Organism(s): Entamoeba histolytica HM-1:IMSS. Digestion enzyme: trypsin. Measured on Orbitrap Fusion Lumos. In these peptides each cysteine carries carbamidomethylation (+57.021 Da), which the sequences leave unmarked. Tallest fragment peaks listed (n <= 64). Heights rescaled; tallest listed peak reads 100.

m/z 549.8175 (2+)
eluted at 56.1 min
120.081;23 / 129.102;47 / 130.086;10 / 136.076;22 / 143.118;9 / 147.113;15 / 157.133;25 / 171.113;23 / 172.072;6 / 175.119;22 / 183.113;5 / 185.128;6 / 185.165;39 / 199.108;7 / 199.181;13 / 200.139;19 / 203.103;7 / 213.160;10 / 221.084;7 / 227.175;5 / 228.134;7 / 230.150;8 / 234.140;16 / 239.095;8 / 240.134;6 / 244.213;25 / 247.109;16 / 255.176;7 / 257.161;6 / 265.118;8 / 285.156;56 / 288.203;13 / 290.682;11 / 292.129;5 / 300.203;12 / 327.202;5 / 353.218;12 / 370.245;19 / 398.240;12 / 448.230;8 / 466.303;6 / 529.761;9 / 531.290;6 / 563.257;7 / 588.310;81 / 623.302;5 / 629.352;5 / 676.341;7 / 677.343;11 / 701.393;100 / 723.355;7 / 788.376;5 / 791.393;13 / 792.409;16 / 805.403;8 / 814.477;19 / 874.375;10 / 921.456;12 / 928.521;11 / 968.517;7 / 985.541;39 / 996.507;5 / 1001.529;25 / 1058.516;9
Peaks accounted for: a2+ 143.118, b2+ 171.113, int(GN) 172.072, y1+ 175.119, int(II-CO) 199.181, int(NI-CO) 200.139, int(II) 227.175, int(NI) 228.134, a3+ 257.161, b3+ 285.156, y2+ 288.203, a4+ 370.245, b4+ 398.240, y4+ 531.290, y5+ 588.310, y6+ 701.393, y7+ 814.477, y8+ 928.521, y9-NH3+ 968.517, y9+ 985.541
Peptide matches: {"IGNIIGNELR": "99%"}
Formula: C47H83N15O15
Protein's organism: Entamoeba histolytica
Precursor neutral mass: 1097.620 Da
Order taken from the database: N7-E8